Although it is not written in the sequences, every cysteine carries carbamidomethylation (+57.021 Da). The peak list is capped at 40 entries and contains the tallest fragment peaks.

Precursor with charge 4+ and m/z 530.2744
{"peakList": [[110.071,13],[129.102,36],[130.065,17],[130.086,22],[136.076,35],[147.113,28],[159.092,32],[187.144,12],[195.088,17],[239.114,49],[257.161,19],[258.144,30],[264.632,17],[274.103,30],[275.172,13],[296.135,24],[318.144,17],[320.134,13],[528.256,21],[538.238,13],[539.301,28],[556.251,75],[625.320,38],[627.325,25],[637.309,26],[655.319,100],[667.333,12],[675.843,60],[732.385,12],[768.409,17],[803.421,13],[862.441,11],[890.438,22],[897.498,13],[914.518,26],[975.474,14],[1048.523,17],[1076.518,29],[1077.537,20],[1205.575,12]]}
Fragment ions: 147.113 = y1, 275.172 = y2, 914.518 = y7, 539.301 = y8^2+, 625.320 = y10^2+, 675.843 = y11^2+, 732.385 = y12^2+, 627.325 = y16^3+, 239.114 = b2, 296.135 = b3, 556.251 = b5, 655.319 = b6, 768.409 = b7, 129.102 = y1-18, 130.086 = y1-17, 257.161 = y2-18, 258.144 = y2-17, 897.498 = y7-17, 667.333 = y11-17^2+, 538.238 = b5-18, 637.309 = b6-18, 528.256 = a5, 195.088 = int(HG), 274.103 = int(TGD), 318.144 = int(GPY), 110.071 = imm H, 136.076 = imm Y, 159.092 = imm W
Putative IDs:
#1 THGPYVITGDYPRSLWQK: high, 99%
PTMs: none
Formula: C98H144N26O27
Mass error: -0.4 ppm
Bond coverage: 10 of 17

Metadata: The sample: run type: standard. Fragmentation method: HCD. The sample consists of synthetic peptides.